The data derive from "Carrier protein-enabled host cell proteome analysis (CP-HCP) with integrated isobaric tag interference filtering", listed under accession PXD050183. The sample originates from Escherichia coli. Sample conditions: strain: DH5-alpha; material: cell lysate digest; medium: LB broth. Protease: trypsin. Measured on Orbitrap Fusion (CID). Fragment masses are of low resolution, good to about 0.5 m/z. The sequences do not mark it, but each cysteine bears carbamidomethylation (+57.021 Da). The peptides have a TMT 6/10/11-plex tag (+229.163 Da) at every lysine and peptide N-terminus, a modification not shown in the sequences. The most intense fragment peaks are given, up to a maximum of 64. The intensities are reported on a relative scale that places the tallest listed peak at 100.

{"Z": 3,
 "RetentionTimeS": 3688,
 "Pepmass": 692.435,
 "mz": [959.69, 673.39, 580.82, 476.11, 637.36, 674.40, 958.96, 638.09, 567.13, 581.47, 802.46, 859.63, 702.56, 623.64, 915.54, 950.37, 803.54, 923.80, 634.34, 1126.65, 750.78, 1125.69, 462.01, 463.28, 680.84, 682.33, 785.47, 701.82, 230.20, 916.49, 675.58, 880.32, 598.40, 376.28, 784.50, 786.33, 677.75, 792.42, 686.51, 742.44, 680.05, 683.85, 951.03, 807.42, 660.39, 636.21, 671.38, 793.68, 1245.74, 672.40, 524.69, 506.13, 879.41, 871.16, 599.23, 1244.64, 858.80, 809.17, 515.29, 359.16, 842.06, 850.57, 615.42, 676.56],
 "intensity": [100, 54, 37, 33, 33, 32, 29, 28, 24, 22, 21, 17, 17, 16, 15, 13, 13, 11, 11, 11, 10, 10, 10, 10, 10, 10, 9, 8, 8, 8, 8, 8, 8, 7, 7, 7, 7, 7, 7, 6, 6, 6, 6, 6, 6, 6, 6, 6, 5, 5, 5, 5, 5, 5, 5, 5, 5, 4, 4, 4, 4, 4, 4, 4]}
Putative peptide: EFSKPIIEPLSK (prob. 0.99)
Matched intensity: 38%; Backbone bonds with an ion: 8 of 11; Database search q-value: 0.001; Source protein: Ubiquinone/menaquinone biosynthesis C-methyltransferase UbiE (ubiE, P0A888); Species: Escherichia coli; Precursor neutral mass: 2074.283 Da; Specificity: one end was not made by the enzyme; Residues the ladder does not order: F2-K4, P5-I6
Fragment ions: 673.39 y4, 580.82 b6²⁺, 476.11 b4²⁺, 637.36 b7²⁺, 674.40 y4+i, 802.46 y5, 915.54 y6, 803.54 y5+i, 750.78 b9²⁺, 1125.69 y8, 463.28 y2, 785.47 y10²⁺ or y5-NH3, 701.82 b8²⁺, 916.49 y6+i, 376.28 y1, 784.50 y5-H2O, 359.16 b1